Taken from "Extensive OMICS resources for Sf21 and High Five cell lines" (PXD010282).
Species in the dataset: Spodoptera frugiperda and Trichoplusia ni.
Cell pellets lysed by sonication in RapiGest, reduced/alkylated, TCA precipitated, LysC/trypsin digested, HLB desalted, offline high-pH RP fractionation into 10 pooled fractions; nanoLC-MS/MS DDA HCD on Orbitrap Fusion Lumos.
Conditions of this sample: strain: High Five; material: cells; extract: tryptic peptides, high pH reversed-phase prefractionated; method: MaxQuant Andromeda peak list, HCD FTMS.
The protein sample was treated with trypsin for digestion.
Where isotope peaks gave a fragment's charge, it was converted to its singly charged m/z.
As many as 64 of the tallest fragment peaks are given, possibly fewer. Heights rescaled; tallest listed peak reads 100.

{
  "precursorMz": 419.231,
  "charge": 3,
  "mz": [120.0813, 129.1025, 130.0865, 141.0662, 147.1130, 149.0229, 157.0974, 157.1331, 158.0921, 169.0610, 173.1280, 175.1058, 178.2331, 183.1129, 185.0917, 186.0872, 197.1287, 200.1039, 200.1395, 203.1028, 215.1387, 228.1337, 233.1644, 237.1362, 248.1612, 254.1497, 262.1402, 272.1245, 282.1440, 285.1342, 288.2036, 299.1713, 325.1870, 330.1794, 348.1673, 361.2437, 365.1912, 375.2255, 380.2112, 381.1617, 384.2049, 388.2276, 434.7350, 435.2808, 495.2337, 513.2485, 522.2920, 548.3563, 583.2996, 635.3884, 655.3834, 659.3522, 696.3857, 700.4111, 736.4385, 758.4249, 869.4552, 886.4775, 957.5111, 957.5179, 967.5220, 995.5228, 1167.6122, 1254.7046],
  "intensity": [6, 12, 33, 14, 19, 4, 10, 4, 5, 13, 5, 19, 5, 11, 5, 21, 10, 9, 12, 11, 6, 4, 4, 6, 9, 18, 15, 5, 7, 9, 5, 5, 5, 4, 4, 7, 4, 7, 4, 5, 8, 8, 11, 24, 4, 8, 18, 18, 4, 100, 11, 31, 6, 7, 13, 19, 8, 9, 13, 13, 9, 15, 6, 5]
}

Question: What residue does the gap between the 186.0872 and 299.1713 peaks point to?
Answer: The residue mass of leucine or isoleucine (L/I) is 113.0841, which matches the gap of 113.0841.

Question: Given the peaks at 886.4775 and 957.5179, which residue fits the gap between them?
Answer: It works out to 71.0404, which fits alanine (A) (residue mass 71.0371).

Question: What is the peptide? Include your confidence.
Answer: {"ANLAQVHFIDK": 0.99}

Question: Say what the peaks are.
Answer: y1-NH3 130.09 | y5 659.35 | b2 186.09 | y1 147.11 | y6 758.42 | y4 522.29 | y2 262.14 | b2-NH3 169.06 | y8 957.52 | y1-H2O 129.10 | y7-H2O++ 434.74 | y7 886.48 | internal HFID 513.25 | y7-NH3 869.46 | internal VHF 384.20 | y3 375.23 | b3-NH3 282.14 | immonium F 120.08 | y10-NH3 1167.61 | a2 158.09 | b3 299.17 | y5++ 330.18 | internal QVH 365.19

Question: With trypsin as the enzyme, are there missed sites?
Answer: Count: 0.

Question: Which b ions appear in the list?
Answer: b2 and b3.

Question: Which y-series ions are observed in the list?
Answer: y1, y2, y3, y4, y5, y6, y7 and y8.